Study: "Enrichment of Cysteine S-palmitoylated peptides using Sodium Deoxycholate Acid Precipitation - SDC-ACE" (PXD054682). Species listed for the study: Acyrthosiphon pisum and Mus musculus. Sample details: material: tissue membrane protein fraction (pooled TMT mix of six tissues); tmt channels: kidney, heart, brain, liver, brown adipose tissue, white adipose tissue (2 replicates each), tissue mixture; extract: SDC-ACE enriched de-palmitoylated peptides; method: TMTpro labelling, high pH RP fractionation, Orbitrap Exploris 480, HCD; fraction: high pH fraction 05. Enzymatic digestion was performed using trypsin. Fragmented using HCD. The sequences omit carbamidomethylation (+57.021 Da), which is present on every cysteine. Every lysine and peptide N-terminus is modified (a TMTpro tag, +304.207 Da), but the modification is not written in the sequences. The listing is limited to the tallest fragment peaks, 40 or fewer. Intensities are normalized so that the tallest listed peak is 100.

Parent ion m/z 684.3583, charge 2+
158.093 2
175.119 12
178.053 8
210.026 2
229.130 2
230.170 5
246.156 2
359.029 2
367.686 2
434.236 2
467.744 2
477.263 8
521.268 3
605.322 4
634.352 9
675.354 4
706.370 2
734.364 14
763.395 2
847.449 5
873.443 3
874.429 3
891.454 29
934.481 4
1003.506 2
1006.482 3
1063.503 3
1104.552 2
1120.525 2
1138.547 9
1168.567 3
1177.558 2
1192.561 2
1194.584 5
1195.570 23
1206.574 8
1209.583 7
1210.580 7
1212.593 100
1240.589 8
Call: GDQELSSTAR
Estimated confidence: confident, 99%
Lower-ranked matches: none found
Modifications: only the fixed ones; Error: +0.5 ppm; Explained intensity: 36%; Cleavages seen: 8 of 9; Order not shown by the fragments: S7-T8
Ion assignments: 158.09 [y1-NH3] | 175.12 [y1] | 229.13 [y2-NH3] | 246.16 [y2] | 434.24 [y4] | 477.26 [b2] | 521.27 [y5] | 605.32 [b3] | 634.35 [y6] | 675.35 [p-H2O++] | 706.37 [a4] | 734.36 [b4] | 763.40 [y7] | 847.45 [b5] | 873.44 [y8-H2O] | 874.43 [y8-NH3] | 891.45 [y8] | 934.48 [b6] | 1003.51 [b7-H2O] | 1006.48 [y9] | 1104.55 [b8-H2O]